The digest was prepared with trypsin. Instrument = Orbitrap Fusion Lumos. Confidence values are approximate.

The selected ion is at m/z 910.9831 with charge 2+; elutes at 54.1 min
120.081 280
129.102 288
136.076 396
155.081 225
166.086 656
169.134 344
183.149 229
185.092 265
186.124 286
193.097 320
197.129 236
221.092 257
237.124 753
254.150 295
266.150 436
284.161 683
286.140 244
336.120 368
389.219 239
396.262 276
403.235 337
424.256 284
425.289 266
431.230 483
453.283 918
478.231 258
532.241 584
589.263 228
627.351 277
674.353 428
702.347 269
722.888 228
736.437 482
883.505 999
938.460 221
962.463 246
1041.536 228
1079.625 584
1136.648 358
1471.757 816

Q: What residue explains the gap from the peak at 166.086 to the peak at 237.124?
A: Taking the difference yields 71.038, in agreement with alanine (A), residue mass 71.037.

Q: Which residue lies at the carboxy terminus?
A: The residue is phenylalanine (F).

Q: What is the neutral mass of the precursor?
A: 1819.952 Da, from (m/z − 1.00728) × 2.

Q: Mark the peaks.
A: b9 (883.505); b5 (453.283); b15 (1471.757); y2 (237.124); int(PSV) (284.161); y1 (166.086); int(PVGYD) (532.241); b11 (1079.625); int(PSVF) (431.230); b8 (736.437); int(PSV-H2O) (266.150); immonium Y (136.076); int(GYD) (336.120); b12 (1136.648); int(PV-CO) (169.134); int(GY-CO) (193.097); int(PVG) (254.150); b2 (186.124); immonium F (120.081); int(PSVFPV) (627.351); int(KGPI) (396.262); a5 (425.289); int(PS) (185.092); int(GY) (221.092); int(DGI) (286.140); y4-H2O (389.219); int(PV) (197.129); int(PVGYDG) (589.263); int(GP) (155.081); y9 (938.460)

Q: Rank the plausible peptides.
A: GKGPIPSVFPVGYDGIAF
Posterior probability: 99%